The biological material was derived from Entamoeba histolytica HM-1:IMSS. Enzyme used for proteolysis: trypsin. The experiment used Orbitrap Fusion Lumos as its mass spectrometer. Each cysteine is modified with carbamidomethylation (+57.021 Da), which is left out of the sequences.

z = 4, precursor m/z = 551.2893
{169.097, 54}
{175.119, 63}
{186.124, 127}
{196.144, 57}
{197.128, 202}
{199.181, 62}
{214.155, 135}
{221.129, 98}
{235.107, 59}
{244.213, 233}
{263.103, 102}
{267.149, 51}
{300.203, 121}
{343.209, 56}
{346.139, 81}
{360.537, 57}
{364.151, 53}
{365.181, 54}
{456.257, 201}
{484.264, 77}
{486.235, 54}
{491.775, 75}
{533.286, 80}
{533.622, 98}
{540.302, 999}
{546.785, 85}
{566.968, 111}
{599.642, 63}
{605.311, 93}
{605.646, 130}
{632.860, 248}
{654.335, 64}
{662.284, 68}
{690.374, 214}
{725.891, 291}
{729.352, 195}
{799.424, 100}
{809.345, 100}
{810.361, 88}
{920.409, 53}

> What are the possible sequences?
QLFDTFAN(deam)GKPAPESLGRPR, 0.99

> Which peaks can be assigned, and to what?
169.10 internal PA; 175.12 y1; 186.12 internal GK; 214.16 a2; 235.11 internal FD-CO; 263.10 internal FD; 343.21 y6^2+; 346.14 internal FDT-H2O; 360.54 y10^3+; 364.15 internal FDT; 456.26 y8^2+; 484.26 y14^3+; 486.24 b4-H2O; 491.78 y9^2+; 533.29 y15^3+; 533.62 y15^3+ isotope; 540.30 y10^2+; 546.79 precursor-H2O^4+; 566.97 y16^3+; 605.31 y17^3+; 605.65 y17^3+ isotope; 632.86 y12^2+; 654.34 y18^3+; 690.37 y13^2+; 725.89 y14^2+; 799.42 y15^2+; 920.41 b8-H2O

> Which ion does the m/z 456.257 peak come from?
The m/z 456.257 peak is y8^2+, meaning the last 8 residues (PESLGRPR), charge 2+.

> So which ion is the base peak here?
The ion observed at m/z 540.302 is y10^2+. It represents the last 10 residues (PAPESLGRPR), charge 2+.

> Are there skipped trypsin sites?
No site was missed.

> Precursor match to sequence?
The theoretical m/z is 551.2880, which gives an error of +2.3 ppm.